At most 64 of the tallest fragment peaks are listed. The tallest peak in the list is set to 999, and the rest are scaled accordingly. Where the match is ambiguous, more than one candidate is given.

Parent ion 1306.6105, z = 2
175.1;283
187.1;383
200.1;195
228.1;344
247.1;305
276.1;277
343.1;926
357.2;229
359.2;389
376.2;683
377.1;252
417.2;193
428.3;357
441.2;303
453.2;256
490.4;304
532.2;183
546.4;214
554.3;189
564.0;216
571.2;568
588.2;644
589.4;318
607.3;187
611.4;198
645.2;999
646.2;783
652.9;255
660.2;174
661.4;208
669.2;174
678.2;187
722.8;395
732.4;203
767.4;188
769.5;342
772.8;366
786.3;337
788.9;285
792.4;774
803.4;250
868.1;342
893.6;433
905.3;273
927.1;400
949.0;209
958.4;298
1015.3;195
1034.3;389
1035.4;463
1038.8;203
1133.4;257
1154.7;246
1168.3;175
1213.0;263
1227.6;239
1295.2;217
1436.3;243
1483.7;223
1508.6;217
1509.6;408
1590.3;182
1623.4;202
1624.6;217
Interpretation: TIQFVLTDADGNTSDEIFGPDSGGR
Confidence: high
Molecular formula: C111H170N30O43 | Monoisotopic mass: 2611.2038 Da | Matched intensity: 35% | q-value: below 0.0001 | Neutral mass: 2611.206 Da
Fragment assignments: [(645.2, "y7"), (343.1, "b3"), (792.4, "y8"), (376.2, "y4"), (588.2, "y6"), (571.2, "b5-H2O or y6-NH3"), (1034.3, "y10"), (187.1, "a2"), (490.4, "b4"), (175.1, "y1"), (905.3, "y9"), (377.1, "y4 iso1"), (803.4, "b7"), (1508.6, "y15"), (669.2, "y13²⁺")]

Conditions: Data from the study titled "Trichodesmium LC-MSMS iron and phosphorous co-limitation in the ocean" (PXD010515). Species: Trichodesmium erythraeum IMS101. The sample: strain: IMS101. Protein digestion was performed with trypsin. Instrument for these spectra: Orbitrap Fusion. Fragments were measured at unit resolution, so match them within 0.5 m/z.